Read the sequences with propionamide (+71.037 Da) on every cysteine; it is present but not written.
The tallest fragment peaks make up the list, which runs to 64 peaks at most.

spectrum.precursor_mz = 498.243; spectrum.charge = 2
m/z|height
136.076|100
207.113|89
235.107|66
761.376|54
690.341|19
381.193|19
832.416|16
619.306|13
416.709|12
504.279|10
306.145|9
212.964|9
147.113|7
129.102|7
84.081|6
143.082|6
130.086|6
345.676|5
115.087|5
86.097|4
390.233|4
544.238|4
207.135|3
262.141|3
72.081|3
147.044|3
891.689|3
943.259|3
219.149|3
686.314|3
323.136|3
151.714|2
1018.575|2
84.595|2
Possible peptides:
1. YAAADNKDK, 99%
Calculated mass: 994.4720 Da; Matched intensity: 91%; Bonds covered: 8 of 8; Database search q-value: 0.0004; Measured neutral mass: 994.471 Da; Termini: one end was not made by the enzyme
Peaks accounted for: imm. K-NH3 = 84.081; internal AA-CO = 115.087; y1-H2O = 129.102; y1-NH3 = 130.086; imm. Y = 136.076; internal AA = 143.082; y1 = 147.113; a2 = 207.113; b2 = 235.107; y2 = 262.141; b3 = 306.145; y6++ = 345.676; y7++ = 381.193; y3 = 390.233; y8++ = 416.709; y4 = 504.279; y5 = 619.306; y6 = 690.341; y7 = 761.376; y8 = 832.416

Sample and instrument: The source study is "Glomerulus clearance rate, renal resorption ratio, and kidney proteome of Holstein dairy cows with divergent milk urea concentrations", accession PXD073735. Derived from Bos taurus. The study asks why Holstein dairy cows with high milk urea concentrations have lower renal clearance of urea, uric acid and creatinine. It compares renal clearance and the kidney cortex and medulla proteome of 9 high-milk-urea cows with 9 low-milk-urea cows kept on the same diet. Proteins were digested with trypsin. Instrument: Q Exactive HF.